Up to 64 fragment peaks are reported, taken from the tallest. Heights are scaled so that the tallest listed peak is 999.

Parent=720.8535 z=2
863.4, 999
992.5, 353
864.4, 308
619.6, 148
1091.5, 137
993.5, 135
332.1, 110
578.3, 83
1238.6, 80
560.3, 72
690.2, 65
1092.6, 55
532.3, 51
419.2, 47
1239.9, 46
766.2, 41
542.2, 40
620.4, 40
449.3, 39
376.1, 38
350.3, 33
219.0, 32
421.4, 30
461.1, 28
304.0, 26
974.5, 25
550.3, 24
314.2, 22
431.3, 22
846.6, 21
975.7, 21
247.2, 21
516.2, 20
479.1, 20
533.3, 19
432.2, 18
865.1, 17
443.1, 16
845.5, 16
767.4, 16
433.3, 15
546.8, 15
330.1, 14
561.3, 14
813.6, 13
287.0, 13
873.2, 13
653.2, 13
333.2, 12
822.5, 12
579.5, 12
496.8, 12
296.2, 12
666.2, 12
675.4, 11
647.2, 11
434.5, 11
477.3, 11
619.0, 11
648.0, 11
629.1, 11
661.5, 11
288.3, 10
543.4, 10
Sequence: TTFVEPFSIDRE
Confidence in the match: near certain
Other contenders: none
Mods: none
Elemental formula: C65H97N15O22
Calculated mass: 1439.6933 Da
Error: -0.6 ppm
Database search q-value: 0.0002
From protein: Proteasomal ubiquitin receptor ADRM1 homolog rpn1302 (rpn1302, Q9USM1)
Protein positions: 257-268
Neutral mass: 1439.692 Da
What each peak is: y2 = 304.0, b3-H2O = 332.1, b3 = 350.3, y3 = 419.2, a4 = 421.4, b4-H2O = 431.3, b4 = 449.3, y4 = 532.3, y4 M+1 = 533.3, a5 = 550.3, b5-H2O = 560.3, b5-H2O M+1 = 561.3, b5 = 578.3, b5 M+1 = 579.5, y10++ = 619.6, y6 = 766.2, y6 M+1 = 767.4, y7 = 863.4, y7 M+1 = 864.4, y8-H2O = 974.5, y8 = 992.5, y8 M+1 = 993.5, y9 = 1091.5, y9 M+1 = 1092.6, y10 = 1238.6

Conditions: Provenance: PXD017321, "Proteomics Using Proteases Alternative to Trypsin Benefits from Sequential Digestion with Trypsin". The sample derives from Schizosaccharomyces pombe OY26. Conditions of this sample: strain: oy26; material: whole cell lysate; extract: in-gel digest with GluC. The proteins were cleaved with Glu-C. Peptides were fragmented with CID and the spectra were recorded on LTQ Orbitrap Elite. Fragments were measured at unit resolution, so match them within 0.5 m/z.